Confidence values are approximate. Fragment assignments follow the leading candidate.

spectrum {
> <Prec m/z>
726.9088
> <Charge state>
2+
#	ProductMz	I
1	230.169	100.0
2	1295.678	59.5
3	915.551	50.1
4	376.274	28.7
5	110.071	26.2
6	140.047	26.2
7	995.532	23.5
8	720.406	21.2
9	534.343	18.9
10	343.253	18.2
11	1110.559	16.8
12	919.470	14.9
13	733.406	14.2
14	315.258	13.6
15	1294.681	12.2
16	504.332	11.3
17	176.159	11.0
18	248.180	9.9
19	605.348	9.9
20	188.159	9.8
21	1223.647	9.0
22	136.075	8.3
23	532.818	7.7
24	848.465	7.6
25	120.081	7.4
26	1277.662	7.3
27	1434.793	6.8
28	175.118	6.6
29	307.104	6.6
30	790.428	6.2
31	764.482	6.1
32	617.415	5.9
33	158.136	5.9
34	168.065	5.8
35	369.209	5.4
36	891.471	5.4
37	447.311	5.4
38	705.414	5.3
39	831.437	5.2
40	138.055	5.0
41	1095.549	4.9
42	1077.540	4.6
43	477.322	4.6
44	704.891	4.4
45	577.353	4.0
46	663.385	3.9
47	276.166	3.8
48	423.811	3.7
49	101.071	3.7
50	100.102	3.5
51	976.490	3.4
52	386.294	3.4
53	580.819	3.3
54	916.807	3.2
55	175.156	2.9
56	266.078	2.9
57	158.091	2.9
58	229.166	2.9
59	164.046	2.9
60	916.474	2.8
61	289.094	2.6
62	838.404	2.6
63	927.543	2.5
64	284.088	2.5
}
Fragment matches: y(1) = 376.274 | y(2) = 477.322 | y(3) = 534.343 | y(4) = 663.385 | y(5) = 720.406 | y(6) = 848.465 | y(7) = 995.532 | y(8) = 1110.559 | b(1) = 343.253 | b(3) = 605.348 | b(4) = 733.406 | b(5) = 790.428 | b(6) = 919.470 | b(7) = 976.490 | b(8) = 1077.540 | y(6)-NH3 = 831.437 | a(1) = 315.258 | a(3) = 577.353 | a(4) = 705.414 | a(6) = 891.471 | imm. Q = 101.071 | imm. F = 120.081 | tag ion = 230.169
Rank 1: (tmt)-LDFQGEGTK(tmt) - almost certain, 99%
Elemental formula: C59[13C]8H107N13[15N]2O20; Theoretical neutral mass: 1451.8026 Da; Share of listed intensity explained: 48%; Bonds covered: 8 of 8; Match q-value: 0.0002; Protein match: Glutathione transferase (NEMVEDRAFT_v1g198281, A7RK47); Order not fixed by the main ion series: none

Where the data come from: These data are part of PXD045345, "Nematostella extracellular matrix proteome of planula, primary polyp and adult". Sample species: Nematostella vectensis. Recorded for this sample: material: decellularized mesoglea (extracellular matrix). Digestion enzyme: trypsin. Note that the instrument was Q Exactive.